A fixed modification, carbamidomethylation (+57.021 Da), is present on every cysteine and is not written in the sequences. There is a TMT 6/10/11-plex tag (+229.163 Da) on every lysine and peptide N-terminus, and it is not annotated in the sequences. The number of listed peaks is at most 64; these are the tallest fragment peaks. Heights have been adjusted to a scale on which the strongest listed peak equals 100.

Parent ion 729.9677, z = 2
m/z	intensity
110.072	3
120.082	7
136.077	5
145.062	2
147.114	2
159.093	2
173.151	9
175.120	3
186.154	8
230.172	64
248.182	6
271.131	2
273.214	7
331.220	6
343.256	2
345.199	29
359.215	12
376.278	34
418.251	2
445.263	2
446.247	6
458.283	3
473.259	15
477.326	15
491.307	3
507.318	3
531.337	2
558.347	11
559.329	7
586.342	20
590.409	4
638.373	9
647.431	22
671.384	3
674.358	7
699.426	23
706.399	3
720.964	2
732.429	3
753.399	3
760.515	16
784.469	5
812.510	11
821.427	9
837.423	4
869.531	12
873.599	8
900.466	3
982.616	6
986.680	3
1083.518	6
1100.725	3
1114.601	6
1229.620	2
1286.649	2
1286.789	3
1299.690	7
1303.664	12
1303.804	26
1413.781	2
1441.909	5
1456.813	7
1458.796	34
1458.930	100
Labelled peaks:
ion	m/z
y_1+ +K	376.278
y_2+ +T	477.326
y_3+ +I	590.409
y_4+ +G	647.431
y_5+ +L	760.515
y_6+ +L	873.599
y_7+ +L	986.680
y_8+ +N	1100.725
b_1+ +E	359.215
b_2+ +N	473.259
b_3+ +L	586.342
b_4+ +L	699.426
b_5+ +L	812.510
b_6+ +G	869.531
b_7+ +I	982.616
a_1+	331.220
a_2+	445.263
a_3+	558.347
prec-H2O++	720.964
prec+	1458.930
intact tag	230.172
Assignment: ENLLLGITK [almost certain]
Modified residues: only the fixed ones; Elemental formula: C61[13C]8H121N13[15N]2O18; Theoretical neutral mass: 1457.9223 Da; Explained intensity: 59%; Cleavages seen: 8 of 8; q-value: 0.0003; Protein match: DNA-directed RNA polymerase subunit beta' (rpoC, Q0K607); Location: 1309-1317; Organism: Cupriavidus necator; Neutral mass: 1457.921 Da; Cleavage: one end was not made by the enzyme

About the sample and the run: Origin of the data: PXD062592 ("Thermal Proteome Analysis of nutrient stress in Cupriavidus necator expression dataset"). Origin (species): Cupriavidus necator H16. Sample details: strain: H16; material: cells. The protein sample was treated with trypsin for digestion. MS used: Q Exactive. Fragment peaks have been charge-reduced to 1+ wherever their charge could be determined.